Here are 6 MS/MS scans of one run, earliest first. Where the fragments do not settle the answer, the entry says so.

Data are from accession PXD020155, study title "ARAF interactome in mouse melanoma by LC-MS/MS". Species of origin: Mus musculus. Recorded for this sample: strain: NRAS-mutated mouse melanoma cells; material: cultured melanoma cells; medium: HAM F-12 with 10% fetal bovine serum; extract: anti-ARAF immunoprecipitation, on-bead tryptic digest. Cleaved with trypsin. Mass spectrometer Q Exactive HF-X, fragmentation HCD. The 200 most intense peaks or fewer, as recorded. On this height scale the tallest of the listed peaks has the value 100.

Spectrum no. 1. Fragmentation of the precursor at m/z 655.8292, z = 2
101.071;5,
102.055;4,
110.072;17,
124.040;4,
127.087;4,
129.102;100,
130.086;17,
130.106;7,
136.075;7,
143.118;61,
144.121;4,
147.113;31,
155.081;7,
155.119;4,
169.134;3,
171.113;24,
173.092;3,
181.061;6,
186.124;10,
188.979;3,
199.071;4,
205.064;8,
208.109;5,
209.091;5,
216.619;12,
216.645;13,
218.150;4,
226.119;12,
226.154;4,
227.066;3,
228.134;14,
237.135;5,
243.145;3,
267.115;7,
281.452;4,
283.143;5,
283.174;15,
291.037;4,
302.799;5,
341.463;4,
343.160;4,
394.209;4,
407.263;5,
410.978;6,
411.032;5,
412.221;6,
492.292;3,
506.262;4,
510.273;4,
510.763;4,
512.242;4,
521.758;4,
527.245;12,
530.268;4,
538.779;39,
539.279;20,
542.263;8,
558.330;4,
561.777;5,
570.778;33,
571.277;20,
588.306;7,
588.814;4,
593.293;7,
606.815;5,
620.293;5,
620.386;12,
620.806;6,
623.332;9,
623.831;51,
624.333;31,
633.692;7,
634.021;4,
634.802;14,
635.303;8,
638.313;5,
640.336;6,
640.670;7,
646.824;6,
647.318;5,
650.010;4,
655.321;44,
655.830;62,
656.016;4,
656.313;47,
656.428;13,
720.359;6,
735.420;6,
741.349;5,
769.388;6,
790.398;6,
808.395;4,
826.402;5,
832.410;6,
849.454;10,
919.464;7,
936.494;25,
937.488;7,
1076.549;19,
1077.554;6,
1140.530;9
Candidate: AVGM[Oxidation]SNDGRFLK
Match probability: 99%
Modifications: oxidation on M4
Bond coverage: 8 of 11
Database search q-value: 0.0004
Organism: Mus musculus
Residues whose order the peaks leave open: A1-V2, G8-R9, F10-L11
Ions assigned:
- y1-H2O, 129.102
- y1-NH3, 130.086
- y1-H2O 13C, 130.106
- a2, 143.118
- a2 13C, 144.121
- y1, 147.113
- b2, 171.113
- b3, 228.134
- y3, 407.263
- y10-CH4SO^2, 538.779
- y10-CH4SO^2 13C, 539.279
- y9^2, 542.263
- y10-H2O^2, 561.777
- y10^2, 570.778
- y10^2 13C, 571.277
- y5, 620.386
- p-CH4SO^2, 623.831
- p-CH4SO^2 13C, 624.333
- p-H2O^2, 646.824
- p^2, 655.830
- y6, 735.420
- y7, 849.454
- y8-NH3, 919.464
- y8, 936.494
- y10-CH4SO, 1076.549
- y10-CH4SO 13C, 1077.554
- y10, 1140.530

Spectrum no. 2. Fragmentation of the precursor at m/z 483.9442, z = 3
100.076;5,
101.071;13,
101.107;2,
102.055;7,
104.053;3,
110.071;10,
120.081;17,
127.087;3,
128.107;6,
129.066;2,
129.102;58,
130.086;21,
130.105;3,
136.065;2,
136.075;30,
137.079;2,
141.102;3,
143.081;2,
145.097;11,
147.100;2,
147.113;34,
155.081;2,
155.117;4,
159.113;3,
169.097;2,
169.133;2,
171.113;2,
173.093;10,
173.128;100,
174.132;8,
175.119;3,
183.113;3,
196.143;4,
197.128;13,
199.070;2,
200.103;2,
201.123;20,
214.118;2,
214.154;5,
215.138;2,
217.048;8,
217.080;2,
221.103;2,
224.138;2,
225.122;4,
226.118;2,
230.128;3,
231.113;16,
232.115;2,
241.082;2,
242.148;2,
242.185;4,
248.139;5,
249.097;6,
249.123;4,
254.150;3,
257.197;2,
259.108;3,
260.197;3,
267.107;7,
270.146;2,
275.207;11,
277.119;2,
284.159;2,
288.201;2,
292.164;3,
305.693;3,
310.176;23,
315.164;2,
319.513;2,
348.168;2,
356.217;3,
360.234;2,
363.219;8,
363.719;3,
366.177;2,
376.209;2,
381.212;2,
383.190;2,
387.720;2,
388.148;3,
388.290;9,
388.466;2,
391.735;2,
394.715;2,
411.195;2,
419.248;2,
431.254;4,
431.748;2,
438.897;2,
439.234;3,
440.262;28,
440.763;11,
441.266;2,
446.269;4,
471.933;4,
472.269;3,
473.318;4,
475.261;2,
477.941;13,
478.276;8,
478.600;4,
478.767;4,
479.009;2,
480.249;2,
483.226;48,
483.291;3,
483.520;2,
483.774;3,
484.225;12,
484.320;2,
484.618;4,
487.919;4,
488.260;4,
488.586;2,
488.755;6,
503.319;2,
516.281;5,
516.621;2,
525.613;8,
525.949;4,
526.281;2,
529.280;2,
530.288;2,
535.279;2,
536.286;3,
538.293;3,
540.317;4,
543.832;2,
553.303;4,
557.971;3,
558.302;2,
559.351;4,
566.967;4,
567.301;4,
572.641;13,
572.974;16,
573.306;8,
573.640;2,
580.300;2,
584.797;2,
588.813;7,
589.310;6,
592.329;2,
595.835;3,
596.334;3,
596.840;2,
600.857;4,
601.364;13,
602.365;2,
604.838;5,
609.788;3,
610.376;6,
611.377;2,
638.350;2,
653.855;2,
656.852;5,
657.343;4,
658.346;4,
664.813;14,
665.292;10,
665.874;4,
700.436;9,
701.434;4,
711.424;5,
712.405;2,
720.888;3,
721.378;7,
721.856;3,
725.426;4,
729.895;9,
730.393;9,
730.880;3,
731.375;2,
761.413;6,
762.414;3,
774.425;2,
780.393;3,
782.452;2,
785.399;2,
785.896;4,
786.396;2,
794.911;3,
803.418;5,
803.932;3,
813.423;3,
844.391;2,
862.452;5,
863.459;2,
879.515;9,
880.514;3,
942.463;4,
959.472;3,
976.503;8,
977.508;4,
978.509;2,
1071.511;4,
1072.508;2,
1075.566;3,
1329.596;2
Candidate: QLESLPATHIRGK
Match probability: 99%
Modifications: none
Bond coverage: 9 of 12
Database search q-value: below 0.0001
Organism: Mus musculus
Residues whose order the peaks leave open: Q1-L2, S4-L5, R11-G12
Ions assigned:
- a1, 101.071
- K immonium, 101.107
- E immonium, 102.055
- H immonium, 110.071
- y1-H2O, 129.102
- y1-NH3, 130.086
- y1-H2O 13C, 130.105
- y1, 147.113
- a2, 214.154
- b2-H2O, 224.138
- b2-NH3, 225.122
- b2, 242.148
- int(PAT), 270.146
- y5^2, 305.693
- y6^2, 356.217
- y3, 360.234
- y7^2, 391.735
- y8-H2O^2, 431.254
- y8-NH3^2, 431.748
- y8^2, 440.262
- y8^2 13C, 440.763
- y8^2 13C2, 441.266
- y4, 473.318
- p-H2O^3, 477.941
- p-H2O^3 13C, 478.276
- b9-H2O^2, 480.249
- y10^2, 540.317
- b5-H2O, 553.303
- y11-H2O^2, 595.835
- y11-H2O^2 13C, 596.334
- y11-H2O^2 13C2, 596.840
- y11^2, 604.838
- y5, 610.376
- y5 13C, 611.377
- y6, 711.424
- b7-H2O, 721.378
- y8, 879.515
- y8 13C, 880.514
Likely interfering peptide: ATVTVNTSDLGNKK [z=3] - b2 173.093, y2 275.207, y4 446.269, y5 559.351, y7 761.413, y9 976.503, y10 1075.566

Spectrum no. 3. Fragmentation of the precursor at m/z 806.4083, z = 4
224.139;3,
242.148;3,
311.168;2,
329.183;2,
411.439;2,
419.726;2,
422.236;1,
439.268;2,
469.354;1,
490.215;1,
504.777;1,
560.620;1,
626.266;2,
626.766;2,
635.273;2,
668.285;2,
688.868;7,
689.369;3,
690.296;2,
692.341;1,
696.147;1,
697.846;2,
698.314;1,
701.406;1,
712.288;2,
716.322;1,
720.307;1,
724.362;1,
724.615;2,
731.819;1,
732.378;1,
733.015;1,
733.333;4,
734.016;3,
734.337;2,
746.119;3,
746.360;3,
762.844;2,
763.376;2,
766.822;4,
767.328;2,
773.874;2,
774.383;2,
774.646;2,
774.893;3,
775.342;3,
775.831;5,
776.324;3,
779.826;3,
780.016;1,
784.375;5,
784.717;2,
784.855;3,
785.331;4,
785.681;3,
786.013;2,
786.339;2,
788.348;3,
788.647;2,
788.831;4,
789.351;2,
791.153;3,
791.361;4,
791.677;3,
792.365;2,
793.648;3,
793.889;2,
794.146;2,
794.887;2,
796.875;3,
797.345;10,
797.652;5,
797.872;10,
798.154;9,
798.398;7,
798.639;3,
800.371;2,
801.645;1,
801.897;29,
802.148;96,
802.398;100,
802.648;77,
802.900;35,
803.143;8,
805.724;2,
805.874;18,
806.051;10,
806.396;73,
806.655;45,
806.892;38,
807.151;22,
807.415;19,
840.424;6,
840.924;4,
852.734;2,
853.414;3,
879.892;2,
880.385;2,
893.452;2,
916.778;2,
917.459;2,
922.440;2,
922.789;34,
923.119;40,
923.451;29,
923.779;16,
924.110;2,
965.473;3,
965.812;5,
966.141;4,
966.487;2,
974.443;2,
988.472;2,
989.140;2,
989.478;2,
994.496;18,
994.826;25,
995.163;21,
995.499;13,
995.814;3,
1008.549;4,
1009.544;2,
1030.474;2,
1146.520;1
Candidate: QLSKPLSERTNSSDSERSPDLGHSTQIPR
Match probability: 90%
Modifications: none
Bond coverage: 10 of 28
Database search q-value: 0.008
Organism: Mus musculus
Residues whose order the peaks leave open: P5-L6, S7-D14, S15-E16, R17-D20, L21-G22, S24-R29
Ions assigned:
- b2-H2O, 224.139
- b2, 242.148
- b3-H2O, 311.168
- b3, 329.183
- y7^2, 419.726
- b4-H2O, 439.268
- y9^2, 504.777
- y15^3, 560.620
- y6, 701.406
- y26^4, 724.362
- y26^4 13C, 724.615
- y13^2, 732.378
- y27^4, 746.119
- b14-H2O^2, 763.376
- y28^4, 774.383
- p-H2O^4, 801.897
- p-NH3^4, 802.148
- p-NH3^4 13C, 802.398
- p-NH3^4 13C2, 802.648
- p-NH3^4 13C3, 802.900
- y15^2, 840.424
- y15^2 13C, 840.924
- y23^3, 852.734
- y25^3, 922.789
- y25^3 13C, 923.119
- y25^3 13C2, 923.451
- y25^3 13C3, 923.779
- y26^3, 965.473
- y26^3 13C, 965.812
- y26^3 13C2, 966.141
- y27^3, 994.496
- y27^3 13C, 994.826
- y27^3 13C2, 995.163
- y27^3 13C3, 995.499
- y9, 1008.549
- y9 13C, 1009.544

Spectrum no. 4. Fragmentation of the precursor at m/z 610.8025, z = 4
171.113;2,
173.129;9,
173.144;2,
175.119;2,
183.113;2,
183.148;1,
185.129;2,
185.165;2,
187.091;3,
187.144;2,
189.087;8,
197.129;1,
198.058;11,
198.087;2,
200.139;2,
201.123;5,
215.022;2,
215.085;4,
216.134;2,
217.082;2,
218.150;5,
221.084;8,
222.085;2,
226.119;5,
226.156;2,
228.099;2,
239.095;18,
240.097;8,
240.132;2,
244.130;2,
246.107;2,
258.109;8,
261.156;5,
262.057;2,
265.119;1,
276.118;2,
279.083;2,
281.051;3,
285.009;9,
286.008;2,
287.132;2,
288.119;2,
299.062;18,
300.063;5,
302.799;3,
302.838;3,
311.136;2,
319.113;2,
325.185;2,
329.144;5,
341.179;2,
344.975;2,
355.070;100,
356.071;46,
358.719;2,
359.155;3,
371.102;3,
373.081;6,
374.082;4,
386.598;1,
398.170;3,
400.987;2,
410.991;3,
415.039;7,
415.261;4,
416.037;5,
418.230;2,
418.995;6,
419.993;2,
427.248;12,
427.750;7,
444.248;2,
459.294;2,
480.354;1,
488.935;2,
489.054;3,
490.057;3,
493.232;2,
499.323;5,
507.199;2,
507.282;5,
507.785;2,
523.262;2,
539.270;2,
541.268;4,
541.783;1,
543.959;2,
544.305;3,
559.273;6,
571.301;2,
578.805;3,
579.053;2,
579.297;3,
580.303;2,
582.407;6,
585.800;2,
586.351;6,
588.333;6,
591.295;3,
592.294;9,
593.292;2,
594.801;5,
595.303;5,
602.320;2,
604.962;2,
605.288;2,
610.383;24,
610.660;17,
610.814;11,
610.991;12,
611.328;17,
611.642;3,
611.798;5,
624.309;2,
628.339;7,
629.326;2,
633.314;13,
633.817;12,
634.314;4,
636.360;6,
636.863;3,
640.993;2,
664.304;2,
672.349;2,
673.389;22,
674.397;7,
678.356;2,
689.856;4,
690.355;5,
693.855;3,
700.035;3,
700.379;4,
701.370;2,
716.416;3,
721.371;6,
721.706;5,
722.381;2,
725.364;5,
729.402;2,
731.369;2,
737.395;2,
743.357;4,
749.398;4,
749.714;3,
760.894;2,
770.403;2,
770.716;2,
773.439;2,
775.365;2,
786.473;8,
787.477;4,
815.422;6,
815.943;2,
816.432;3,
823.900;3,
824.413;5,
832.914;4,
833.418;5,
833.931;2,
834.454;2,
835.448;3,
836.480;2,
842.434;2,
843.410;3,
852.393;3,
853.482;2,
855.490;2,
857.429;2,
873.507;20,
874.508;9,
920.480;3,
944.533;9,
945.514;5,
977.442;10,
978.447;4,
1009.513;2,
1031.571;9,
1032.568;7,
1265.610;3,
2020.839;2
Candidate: M[Oxidation]MEIM[Oxidation]TREVQTNDLKEVVNK
Match probability: 35%
Lower-ranked matches: M[Oxidation]M[Oxidation]EIMTREVQTNDLKEVVNK (30%); MM[Oxidation]EIM[Oxidation]TREVQTNDLKEVVNK (25%)
Ions assigned for the first candidate:
- b2-CH4SO, 215.085
- y2-NH3, 244.130
- y2, 261.156
- b2, 279.083
- y6^2, 358.719
- y7^2, 415.261
- y4, 459.294
- y5-NH3, 571.301
- y5, 588.333
- p-CH4SO^4, 594.801
- y17^3, 678.356
- y6, 716.416
- y18^3, 721.371
- y18^3 13C, 721.706
- y13-H2O^2, 749.398
- y8, 944.533

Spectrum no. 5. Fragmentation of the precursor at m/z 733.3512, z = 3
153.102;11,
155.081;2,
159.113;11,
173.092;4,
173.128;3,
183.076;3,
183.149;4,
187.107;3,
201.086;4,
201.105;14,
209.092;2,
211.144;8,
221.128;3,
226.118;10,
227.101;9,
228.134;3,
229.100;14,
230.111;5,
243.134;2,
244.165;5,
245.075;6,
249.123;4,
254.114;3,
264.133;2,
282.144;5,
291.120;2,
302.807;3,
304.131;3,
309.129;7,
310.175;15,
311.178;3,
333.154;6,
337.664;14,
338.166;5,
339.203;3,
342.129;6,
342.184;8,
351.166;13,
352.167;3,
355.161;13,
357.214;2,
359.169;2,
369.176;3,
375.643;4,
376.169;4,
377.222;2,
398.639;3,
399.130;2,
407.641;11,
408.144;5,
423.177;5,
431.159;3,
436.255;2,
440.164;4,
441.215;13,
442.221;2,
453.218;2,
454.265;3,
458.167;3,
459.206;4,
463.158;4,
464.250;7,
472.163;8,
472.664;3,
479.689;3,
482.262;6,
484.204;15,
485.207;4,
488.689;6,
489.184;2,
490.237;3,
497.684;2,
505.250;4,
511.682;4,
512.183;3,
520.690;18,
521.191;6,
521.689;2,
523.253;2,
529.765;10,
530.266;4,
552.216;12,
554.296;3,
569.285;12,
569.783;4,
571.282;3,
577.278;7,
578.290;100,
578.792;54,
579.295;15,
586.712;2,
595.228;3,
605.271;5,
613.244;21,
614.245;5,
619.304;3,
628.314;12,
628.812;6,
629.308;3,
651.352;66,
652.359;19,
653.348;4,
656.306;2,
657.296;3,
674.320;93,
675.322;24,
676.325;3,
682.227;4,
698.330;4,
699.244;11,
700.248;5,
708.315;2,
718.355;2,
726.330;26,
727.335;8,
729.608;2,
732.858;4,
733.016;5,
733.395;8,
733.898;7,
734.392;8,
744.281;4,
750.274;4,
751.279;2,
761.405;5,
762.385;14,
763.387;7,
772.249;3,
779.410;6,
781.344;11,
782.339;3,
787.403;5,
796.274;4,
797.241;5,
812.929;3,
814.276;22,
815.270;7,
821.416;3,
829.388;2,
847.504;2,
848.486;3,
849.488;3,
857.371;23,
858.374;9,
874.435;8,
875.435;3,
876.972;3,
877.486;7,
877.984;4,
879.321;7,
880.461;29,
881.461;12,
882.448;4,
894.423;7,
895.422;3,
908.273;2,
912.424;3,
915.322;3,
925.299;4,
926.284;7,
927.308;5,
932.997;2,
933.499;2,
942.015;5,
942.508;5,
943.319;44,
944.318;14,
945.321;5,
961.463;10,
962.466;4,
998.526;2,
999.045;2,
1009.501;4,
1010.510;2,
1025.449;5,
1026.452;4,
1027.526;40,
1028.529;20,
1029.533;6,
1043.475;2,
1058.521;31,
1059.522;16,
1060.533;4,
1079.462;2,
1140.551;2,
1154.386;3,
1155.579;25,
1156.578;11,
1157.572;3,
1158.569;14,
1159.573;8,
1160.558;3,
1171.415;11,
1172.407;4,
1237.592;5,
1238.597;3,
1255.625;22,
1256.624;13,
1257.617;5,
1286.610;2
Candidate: SVPQEEEIMPPSSLPSNNSR
Match probability: 90%
Modifications: none
Bond coverage: 10 of 19
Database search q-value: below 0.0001
Organism: Mus musculus
Residues whose order the peaks leave open: S1-V2, P3-E5, E6-I8, P15-S16, N17-R20
Ions assigned:
- a2, 159.113
- b2, 187.107
- int(PPS-H2O), 264.133
- int(PPS), 282.144
- y6^2, 337.664
- y6^2 13C, 338.166
- int(IMP), 342.184
- int(PQE), 355.161
- y3-NH3, 359.169
- int(PPSS), 369.176
- int(PPSSL), 482.262
- int(PQEE), 484.204
- int(PQEE) 13C, 485.207
- y4, 490.237
- b5-H2O, 523.253
- y10^2, 529.765
- y10^2 13C, 530.266
- y11-H2O^2, 569.285
- y11-H2O^2 13C, 569.783
- y11^2, 578.290
- y11^2 13C, 578.792
- y11^2 13C2, 579.295
- int(PQEEE), 613.244
- int(PQEEE) 13C, 614.245
- y6-H2O, 656.306
- y6-NH3, 657.296
- y6, 674.320
- y6 13C, 675.322
- y6 13C2, 676.325
- int(PQEEEI), 726.330
- int(PQEEEI) 13C, 727.335
- b7-H2O, 781.344
- y7, 787.403
- y15^2, 829.388
- y8, 874.435
- y8 13C, 875.435
- b8-H2O, 894.423
- b8-H2O 13C, 895.422
- b8, 912.424
- y9, 961.463
- y9 13C, 962.466
- b9-H2O, 1025.449
- b9-H2O 13C, 1026.452
- b9, 1043.475
- y10, 1058.521
- y10 13C, 1059.522
- y10 13C2, 1060.533
- y11, 1155.579
- y11 13C, 1156.578
- y11 13C2, 1157.572
- y12, 1286.610

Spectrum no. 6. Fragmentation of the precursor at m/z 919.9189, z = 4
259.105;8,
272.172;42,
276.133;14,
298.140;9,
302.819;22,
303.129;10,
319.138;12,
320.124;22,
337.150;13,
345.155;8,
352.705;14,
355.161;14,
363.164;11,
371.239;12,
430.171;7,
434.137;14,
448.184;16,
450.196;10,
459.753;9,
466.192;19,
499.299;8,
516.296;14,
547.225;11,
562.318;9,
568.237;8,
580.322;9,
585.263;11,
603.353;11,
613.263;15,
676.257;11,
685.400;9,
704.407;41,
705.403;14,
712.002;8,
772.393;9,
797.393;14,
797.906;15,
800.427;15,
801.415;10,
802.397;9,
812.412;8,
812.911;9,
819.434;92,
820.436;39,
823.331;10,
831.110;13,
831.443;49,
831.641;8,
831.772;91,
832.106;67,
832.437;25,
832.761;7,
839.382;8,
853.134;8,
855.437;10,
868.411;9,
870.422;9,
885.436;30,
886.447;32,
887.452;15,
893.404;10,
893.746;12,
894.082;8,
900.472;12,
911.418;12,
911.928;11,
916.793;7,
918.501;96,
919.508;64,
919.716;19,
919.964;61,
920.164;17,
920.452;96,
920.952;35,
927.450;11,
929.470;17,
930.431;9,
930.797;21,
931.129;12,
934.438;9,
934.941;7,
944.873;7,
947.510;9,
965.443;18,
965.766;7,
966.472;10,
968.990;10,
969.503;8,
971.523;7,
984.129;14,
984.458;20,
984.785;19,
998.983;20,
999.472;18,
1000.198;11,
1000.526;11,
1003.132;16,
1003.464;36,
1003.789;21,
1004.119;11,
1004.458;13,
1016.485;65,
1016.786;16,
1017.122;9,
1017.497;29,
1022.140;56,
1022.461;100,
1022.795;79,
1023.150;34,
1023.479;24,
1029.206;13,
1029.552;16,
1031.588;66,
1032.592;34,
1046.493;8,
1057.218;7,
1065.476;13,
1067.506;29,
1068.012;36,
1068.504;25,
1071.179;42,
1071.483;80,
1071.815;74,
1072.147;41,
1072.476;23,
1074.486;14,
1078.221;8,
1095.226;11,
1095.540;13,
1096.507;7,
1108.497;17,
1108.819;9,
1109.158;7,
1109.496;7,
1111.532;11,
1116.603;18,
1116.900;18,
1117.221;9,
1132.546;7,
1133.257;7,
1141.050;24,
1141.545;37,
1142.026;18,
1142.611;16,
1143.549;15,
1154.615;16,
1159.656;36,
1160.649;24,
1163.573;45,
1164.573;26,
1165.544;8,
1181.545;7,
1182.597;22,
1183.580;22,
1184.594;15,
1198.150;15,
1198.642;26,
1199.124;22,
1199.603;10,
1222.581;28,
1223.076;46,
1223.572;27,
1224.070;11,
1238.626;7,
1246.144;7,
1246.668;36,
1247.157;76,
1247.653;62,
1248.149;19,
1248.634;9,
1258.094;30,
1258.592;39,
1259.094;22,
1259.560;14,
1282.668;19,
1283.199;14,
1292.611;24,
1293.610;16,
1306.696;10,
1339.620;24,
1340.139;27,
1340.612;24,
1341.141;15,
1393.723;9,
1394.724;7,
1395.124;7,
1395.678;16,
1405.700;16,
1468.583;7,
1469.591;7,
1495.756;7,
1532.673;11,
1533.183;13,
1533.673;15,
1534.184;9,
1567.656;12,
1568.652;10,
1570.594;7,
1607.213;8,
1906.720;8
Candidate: YSSQFGGGSQYAYFHEEDETSFQLVDTARTQK
Match probability: 99%
Modifications: none
Bond coverage: 19 of 31
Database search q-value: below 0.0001
Organism: Mus musculus
Residues whose order the peaks leave open: Y1-Q4, G8-Q10, E16-D18, E19-T20, A28-K32
Ions assigned:
- int(GGGS), 259.105
- int(SSQ), 303.129
- int(FGGG), 319.138
- b3-H2O, 320.124
- int(SQF-H2O), 345.155
- y6^2, 352.705
- int(SQF), 363.164
- b4-H2O, 448.184
- int(SSQF), 450.196
- y8^2, 459.753
- b4, 466.192
- y9^2, 516.296
- y10^2, 580.322
- y5, 603.353
- b5, 613.263
- y6, 704.407
- y6 13C, 705.403
- y18^3, 712.002
- y7-H2O, 801.415
- y7-NH3, 802.397
- y14^2, 812.412
- y14^2 13C, 812.911
- y7, 819.434
- y7 13C, 820.436
- y22^3, 893.404
- y22^3 13C, 893.746
- y22^3 13C2, 894.082
- y25^3, 984.129
- y25^3 13C, 984.458
- y25^3 13C2, 984.785
- y17^2, 998.983
- y26^3, 1003.132
- y26^3 13C, 1003.464
- y27^3, 1022.140
- y9, 1031.588
- y9 13C, 1032.592
- y18^2, 1067.506
- y18^2 13C, 1068.012
- y28^3, 1071.179
- y19-NH3^2, 1132.546
- y19^2, 1141.050
- y19^2 13C, 1141.545
- y10-NH3, 1142.611
- y10, 1159.656
- y20^2, 1222.581
- y20^2 13C, 1223.076
- y20^2 13C2, 1223.572
- y20^2 13C3, 1224.070
- y21^2, 1258.094
- y21^2 13C, 1258.592
- y21^2 13C2, 1259.094
- y11, 1306.696
- y22^2, 1339.620
- y12, 1393.723
- y12 13C, 1394.724
- y23-NH3^2, 1395.124
- y27^2, 1532.673
- y27^2 13C, 1533.183
- y27^2 13C2, 1533.673
- y27^2 13C3, 1534.184